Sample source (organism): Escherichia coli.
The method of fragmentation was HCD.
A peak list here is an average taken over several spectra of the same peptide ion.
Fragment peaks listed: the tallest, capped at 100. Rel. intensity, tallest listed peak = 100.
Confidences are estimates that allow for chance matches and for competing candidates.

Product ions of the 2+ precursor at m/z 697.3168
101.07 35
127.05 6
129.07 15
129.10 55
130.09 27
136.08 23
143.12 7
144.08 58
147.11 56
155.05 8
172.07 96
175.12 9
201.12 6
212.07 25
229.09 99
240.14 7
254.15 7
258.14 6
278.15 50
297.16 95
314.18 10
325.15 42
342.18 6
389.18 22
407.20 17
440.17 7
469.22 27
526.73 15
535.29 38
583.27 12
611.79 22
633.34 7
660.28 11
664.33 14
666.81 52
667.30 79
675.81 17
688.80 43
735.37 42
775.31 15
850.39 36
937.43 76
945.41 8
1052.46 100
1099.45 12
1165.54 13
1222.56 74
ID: (carb)-QGLDSDAEKEMK [99%]
Modified residues: carbamylation on the N-terminus; Elemental formula: C55H92N16O24S; Calculated mass: 1392.6191 Da; Bonds covered: 11 of 11; Protein: Thiol:disulfide interchange protein DsbC (dsbC, P0AEG6); Taxon: Escherichia coli
Fragment annotation: 101.07 [immonium Q], 129.10 [y1-H2O], 130.09 [y1-NH3], 144.08 [a1], 147.11 [y1], 172.07 [b1], 212.07 [b2-NH3], 229.09 [b2], 240.14 [int(EK-H2O)], 258.14 [int(EK)], 278.15 [y2], 314.18 [a3], 325.15 [b3-NH3], 342.18 [b3], 389.18 [y3-H2O], 407.20 [y3], 440.17 [b4-NH3], 469.22 [y8^2], 526.73 [y9^2], 535.29 [y4], 583.27 [y10^2], 611.79 [y11^2], 664.33 [y5], 688.80 [prec-NH3^2], 735.37 [y6], 850.39 [y7], 937.43 [y8], 1052.46 [y9], 1099.45 [b10-NH3], 1165.54 [y10], 1222.56 [y11]